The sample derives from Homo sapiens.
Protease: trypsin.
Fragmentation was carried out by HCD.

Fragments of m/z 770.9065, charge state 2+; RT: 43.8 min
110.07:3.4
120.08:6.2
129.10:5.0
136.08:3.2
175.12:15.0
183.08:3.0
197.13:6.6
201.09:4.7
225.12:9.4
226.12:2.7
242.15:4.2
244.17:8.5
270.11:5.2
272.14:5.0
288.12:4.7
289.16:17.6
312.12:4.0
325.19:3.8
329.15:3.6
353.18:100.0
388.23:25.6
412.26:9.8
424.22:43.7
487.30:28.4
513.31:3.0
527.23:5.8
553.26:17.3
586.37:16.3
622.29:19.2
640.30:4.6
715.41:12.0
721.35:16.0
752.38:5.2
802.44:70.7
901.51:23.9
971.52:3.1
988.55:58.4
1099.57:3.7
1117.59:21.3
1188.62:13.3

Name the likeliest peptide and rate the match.
(pyro)-QLQAESVSEVVVNR - 0.99

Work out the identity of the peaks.
y1 at 175.12 | y2 at 289.16 | y3 at 388.23 | y4 at 487.30 | y5 at 586.37 | y6 at 715.41 | y7 at 802.44 | y8 at 901.51 | y9 at 988.55 | y10 at 1117.59 | y11 at 1188.62 | b2 at 225.12 | b3 at 353.18 | b4 at 424.22 | b5 at 553.26 | b6 at 640.30 | y2-NH3 at 272.14 | y9-NH3 at 971.52 | y10-H2O at 1099.57 | b6-H2O at 622.29 | b7-H2O at 721.35 | a2 at 197.13 | a3 at 325.19 | internal AE-H2O at 183.08 | internal AE at 201.09 | internal LQ at 242.15 | internal AES-H2O at 270.11 | internal AES at 288.12 | internal QAE at 329.15 | internal VVVN at 412.26

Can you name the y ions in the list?
y1, y2, y3, y4, y5, y6, y7, y8, y9, y10 and y11.

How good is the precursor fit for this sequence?
The error is +5.9 ppm, given a calculated m/z of 770.9019.